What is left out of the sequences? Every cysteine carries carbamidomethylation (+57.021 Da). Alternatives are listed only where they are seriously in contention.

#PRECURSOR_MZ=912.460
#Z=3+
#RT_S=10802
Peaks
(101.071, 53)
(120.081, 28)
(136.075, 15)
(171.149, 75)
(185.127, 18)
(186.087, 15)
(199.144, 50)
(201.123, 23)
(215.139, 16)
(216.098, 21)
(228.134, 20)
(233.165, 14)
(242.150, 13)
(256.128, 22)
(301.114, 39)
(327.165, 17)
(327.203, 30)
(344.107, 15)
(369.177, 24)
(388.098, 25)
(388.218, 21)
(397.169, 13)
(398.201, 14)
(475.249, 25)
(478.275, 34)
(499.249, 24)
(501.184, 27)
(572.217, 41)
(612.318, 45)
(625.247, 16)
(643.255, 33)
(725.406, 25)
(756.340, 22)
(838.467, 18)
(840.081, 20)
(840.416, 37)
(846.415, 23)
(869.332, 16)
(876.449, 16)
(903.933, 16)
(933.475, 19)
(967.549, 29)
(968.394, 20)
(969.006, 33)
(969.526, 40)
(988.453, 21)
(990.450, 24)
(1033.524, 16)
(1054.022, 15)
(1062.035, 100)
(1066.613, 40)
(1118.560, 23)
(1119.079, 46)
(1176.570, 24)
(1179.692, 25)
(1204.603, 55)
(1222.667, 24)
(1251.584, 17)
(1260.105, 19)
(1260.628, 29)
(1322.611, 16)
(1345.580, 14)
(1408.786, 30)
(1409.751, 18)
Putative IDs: {"VVQGDIGEANEDVTQIVEILHSGPSK at M+1": "fairly high"}
Mods: none; Molecular formula: C117H192N32O43; Matched intensity: 43%; Backbone bonds with an ion: 15 of 25; Neutral mass: 2734.358 Da (M+1 peak); Residues the ladder does not order: G4-D5, E11-V13, T14-Q15, I16-E18, G23-K26
Identified fragments:
101.07: imm(Q)
171.15: a2
199.14: b2
301.11: internal QGD
327.20: b3
388.22: y4
475.25: y5
499.25: b5
612.32: y6
725.41: y7
838.47: y8
876.45: y16(2+)
933.48: y17(2+)
969.01: y18(2+)
1033.52: y19(2+)
1062.04: y20(2+)
1118.56: y21(2+)
1179.69: y11
1204.60: y23(2+)
1260.11: y24-17(2+)
1408.79: y13

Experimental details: The sample under study is from Homo sapiens. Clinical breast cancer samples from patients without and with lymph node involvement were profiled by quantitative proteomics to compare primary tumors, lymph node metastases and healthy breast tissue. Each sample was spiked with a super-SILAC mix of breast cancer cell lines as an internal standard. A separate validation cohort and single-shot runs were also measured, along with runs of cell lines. Proteolysis: trypsin. Precursor fragmentation: HCD.